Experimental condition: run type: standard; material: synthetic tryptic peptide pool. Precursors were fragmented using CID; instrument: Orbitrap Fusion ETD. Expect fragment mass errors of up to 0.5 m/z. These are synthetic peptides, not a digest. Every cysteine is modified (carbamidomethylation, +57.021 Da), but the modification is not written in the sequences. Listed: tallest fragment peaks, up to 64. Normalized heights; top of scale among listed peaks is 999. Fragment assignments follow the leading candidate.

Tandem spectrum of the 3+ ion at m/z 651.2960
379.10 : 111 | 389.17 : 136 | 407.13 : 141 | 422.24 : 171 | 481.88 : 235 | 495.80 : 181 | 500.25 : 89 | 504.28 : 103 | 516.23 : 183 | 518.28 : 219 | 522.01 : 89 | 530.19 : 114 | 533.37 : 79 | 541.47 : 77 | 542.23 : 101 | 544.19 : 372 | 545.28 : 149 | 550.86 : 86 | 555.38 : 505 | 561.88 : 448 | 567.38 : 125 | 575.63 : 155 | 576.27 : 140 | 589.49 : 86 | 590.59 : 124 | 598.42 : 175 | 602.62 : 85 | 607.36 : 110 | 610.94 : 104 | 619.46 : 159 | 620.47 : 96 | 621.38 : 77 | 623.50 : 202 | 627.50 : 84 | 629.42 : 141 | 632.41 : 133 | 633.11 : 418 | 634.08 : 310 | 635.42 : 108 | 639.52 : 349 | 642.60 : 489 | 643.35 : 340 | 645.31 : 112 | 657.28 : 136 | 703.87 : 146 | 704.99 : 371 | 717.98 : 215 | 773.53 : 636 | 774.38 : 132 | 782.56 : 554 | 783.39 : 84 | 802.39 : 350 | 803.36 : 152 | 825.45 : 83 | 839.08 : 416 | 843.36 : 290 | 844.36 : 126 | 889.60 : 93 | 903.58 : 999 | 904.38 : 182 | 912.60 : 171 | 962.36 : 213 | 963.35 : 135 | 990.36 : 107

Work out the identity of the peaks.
[(389.17, "y3 or b4-H2O"), (407.13, "b4"), (422.24, "b8²⁺"), (481.88, "y7²⁺"), (495.80, "b9²⁺"), (500.25, "y4-H2O"), (518.28, "y4"), (544.19, "b5"), (545.28, "b5 iso1"), (555.38, "y8²⁺"), (561.88, "y13³⁺"), (575.63, "b10²⁺"), (645.31, "precursor-H2O³⁺"), (657.28, "b6"), (704.99, "y11²⁺"), (717.98, "b12²⁺"), (773.53, "y12²⁺"), (782.56, "b13²⁺"), (802.39, "y6"), (803.36, "y6 iso1"), (839.08, "b14²⁺"), (843.36, "b8"), (844.36, "b8 iso1"), (903.58, "b15²⁺"), (962.36, "y7"), (963.35, "y7 iso1"), (990.36, "b9")]

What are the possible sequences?
#1 (pyro)-QASHHIGEFCFHEIEK - 0.99